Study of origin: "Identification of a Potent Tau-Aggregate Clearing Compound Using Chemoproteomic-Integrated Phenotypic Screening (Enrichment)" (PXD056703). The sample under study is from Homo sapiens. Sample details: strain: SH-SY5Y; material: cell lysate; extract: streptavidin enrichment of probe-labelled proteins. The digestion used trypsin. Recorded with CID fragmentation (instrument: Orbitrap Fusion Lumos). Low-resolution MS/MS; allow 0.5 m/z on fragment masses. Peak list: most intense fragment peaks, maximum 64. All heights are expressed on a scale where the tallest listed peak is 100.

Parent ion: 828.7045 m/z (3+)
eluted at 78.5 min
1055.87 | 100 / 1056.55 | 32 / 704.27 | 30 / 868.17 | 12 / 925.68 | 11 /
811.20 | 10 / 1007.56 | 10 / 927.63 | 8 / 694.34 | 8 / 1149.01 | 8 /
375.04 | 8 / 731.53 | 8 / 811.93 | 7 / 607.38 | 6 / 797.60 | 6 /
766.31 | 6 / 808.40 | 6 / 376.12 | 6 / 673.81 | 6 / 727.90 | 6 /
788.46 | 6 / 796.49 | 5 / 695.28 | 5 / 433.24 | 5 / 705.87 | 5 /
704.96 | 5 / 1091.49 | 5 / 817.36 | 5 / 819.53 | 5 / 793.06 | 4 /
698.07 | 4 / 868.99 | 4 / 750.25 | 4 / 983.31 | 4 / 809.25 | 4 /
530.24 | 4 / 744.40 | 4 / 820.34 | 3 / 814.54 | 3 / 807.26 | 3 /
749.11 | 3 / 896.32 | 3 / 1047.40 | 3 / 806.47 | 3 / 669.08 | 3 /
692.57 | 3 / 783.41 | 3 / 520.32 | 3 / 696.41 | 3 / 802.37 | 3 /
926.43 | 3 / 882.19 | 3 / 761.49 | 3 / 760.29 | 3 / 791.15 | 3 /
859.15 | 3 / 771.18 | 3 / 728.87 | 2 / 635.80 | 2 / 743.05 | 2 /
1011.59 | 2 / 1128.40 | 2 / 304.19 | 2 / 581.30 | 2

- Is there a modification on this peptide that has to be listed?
  Reportable modification: yes; a TMT 6/10/11-plex tag on K21.

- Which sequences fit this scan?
  TSDAPYDSADDWSEHISSSGK(+229.16) (confident)

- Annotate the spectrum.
  1055.87 y17^2; 1056.55 y8-NH3; 704.27 y17^3; 868.17 y14^2; 925.68 y15^2; 927.63 y7-NH3; 694.34 y5; 1149.01 y19^2; 375.04 b4; 607.38 y4; 673.81 y10^2; 433.24 y2; 750.25 b7; 520.32 y3

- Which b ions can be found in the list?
  b4 and b7.